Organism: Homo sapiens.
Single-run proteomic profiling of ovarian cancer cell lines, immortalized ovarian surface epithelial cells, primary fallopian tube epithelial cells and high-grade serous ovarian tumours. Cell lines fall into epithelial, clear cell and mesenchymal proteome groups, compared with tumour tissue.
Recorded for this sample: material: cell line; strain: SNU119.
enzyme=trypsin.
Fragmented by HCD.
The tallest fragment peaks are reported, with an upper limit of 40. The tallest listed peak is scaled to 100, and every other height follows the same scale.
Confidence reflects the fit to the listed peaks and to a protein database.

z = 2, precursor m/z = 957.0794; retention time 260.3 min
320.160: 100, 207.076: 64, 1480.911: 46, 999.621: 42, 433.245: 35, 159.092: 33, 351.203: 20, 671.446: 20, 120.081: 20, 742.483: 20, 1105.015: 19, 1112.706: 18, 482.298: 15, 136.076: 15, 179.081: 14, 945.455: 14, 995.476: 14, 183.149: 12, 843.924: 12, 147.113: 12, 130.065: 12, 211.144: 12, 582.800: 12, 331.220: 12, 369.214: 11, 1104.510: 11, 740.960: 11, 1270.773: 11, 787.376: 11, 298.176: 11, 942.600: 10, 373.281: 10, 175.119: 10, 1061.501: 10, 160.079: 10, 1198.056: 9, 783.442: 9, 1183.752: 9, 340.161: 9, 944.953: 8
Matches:
#1 (carb)-YLLPLSALGTVAGAAVLLK 0.99
Modified residues: carbamylation on the N-terminus
Chemical formula: C90H153N21O24
Precursor mass error: +2.4 ppm
Organism: Homo sapiens
Precursor neutral mass: 1912.144 Da
Stretches of unproven order: P4-L5, T10-V11, G13-V16
Identified fragments:
m/z 320.160: b2
m/z 207.076: b1
m/z 1480.911: y16
m/z 999.621: y11
m/z 433.245: b3
m/z 671.446: y7
m/z 742.483: y8
m/z 1112.706: y12
m/z 482.298: int PLSAL
m/z 136.076: immonium Y
m/z 179.081: a1
m/z 183.149: int LP-CO
m/z 147.113: y1
m/z 211.144: int LP
m/z 369.214: int PLSA
m/z 740.960: y16++
m/z 1270.773: y14
m/z 298.176: int PLS
m/z 942.600: y10
m/z 373.281: y3
m/z 783.442: b7-H2O
m/z 1183.752: y13